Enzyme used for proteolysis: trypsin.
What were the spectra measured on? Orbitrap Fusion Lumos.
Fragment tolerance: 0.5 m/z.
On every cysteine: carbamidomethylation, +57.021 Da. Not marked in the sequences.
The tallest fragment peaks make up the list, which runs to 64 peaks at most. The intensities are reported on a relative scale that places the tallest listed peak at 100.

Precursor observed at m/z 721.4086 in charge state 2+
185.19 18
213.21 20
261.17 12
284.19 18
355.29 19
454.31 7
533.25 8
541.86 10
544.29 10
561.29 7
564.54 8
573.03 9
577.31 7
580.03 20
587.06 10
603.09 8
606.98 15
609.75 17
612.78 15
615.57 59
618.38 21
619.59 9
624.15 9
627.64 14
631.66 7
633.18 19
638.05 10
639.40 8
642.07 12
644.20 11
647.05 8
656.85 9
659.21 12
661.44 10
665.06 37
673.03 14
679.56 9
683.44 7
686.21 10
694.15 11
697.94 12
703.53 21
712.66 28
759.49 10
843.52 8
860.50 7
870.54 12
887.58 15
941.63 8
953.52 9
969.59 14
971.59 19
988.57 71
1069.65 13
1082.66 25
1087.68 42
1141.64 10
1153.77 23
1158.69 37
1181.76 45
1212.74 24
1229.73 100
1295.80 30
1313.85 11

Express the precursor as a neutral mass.
1440.803 Da = 2 × (m/z − 1.00728).

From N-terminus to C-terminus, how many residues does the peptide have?
Length: 13 residues.

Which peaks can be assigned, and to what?
mz,ion
185.19,a2
213.21,b2
261.17,y2
284.19,b3
355.29,b4
454.31,b5
541.86,b10++
544.29,y9++
580.03,y10++
615.57,y11++
639.40,b12-H2O++
665.06,y12++
683.44,b7
712.66,precursor-H2O++
759.49,y6
870.54,y7-NH3
887.58,y7
971.59,y8-NH3
988.57,y8
1069.65,y9-H2O
1082.66,b10
1087.68,y9
1141.64,y10-NH3
1153.77,a11
1158.69,y10
1181.76,b11
1212.74,y11-NH3
1229.73,y11
1295.80,b12

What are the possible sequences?
IVAAVTQRENVNK
How sure: 99%

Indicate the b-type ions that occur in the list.
b2, b3, b4, b5, b7, b10, b11 and b12.

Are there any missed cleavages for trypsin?
1; cleavage was missed after R8.

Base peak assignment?
At m/z 1229.73: y11, corresponding to the last 11 residues (AAVTQRENVNK), charge 1+.